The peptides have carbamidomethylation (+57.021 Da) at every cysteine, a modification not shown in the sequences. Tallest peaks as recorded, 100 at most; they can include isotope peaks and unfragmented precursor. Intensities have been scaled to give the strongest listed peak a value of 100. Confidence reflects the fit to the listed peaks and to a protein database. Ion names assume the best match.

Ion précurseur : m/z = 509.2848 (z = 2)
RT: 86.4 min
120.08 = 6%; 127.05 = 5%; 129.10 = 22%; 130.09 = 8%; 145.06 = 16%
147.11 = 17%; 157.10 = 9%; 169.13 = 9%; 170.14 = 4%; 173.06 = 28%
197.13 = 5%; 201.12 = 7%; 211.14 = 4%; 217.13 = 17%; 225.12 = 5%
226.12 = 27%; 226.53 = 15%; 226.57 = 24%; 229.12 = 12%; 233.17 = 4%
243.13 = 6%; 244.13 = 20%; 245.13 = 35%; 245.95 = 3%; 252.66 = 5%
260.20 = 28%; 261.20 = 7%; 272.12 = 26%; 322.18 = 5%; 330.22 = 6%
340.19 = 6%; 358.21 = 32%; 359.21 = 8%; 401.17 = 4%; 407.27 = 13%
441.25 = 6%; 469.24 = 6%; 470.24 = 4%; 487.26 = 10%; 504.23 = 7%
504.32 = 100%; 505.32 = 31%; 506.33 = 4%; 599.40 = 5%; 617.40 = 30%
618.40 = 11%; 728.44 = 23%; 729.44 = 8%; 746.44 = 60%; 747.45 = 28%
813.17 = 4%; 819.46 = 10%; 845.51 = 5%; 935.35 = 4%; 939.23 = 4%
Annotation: 504.32: y4, 746.44: y6, 245.13: PF internal, 358.21: LPF internal, 505.32: y4 iso1, 617.40: y5, 260.20: y2, 173.06: b2, 747.45: y6 iso1, 272.12: b3, 129.10: y1-H2O, 244.13: a3, 147.11: y1, 217.13: PF-CO internal, 145.06: a2, 407.27: y3, 229.12: VQ[+0.9840] internal, 618.40: y5 iso1, 487.26: Q[+0.9840]LPF internal, 157.10: GV internal, 130.09: y1-NH3, 359.21: LPF internal iso1, 261.20: y2 iso1, 201.12: VQ[+0.9840]-CO internal, 120.08: F immonium, 340.19: Q[+0.9840]LP internal, 243.13: Q[+0.9840]L internal, 252.66: y4++, 845.51: y7, 401.17: b4, 211.14: LP internal
Interpretation: DGVQ[+0.9840]LPFLK, 99%
Mods: deamidation on Q4 | Formula: C48H76N10O14 | Monoisotopic mass: 1016.5542 Da | Precursor mass error: +0.8 ppm | Explained intensity: 76% | Bond coverage: 7 of 8 | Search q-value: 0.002 | Observed mass: 1016.555 Da

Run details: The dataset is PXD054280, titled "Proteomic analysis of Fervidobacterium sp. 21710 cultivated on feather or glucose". Sample conditions: organism: Fervidobacterium sp; strain: DSM 21710; genome: CP126500. The enzyme used for digestion was trypsin. The mass spectrometer used for acquisition was Orbitrap Exploris 480.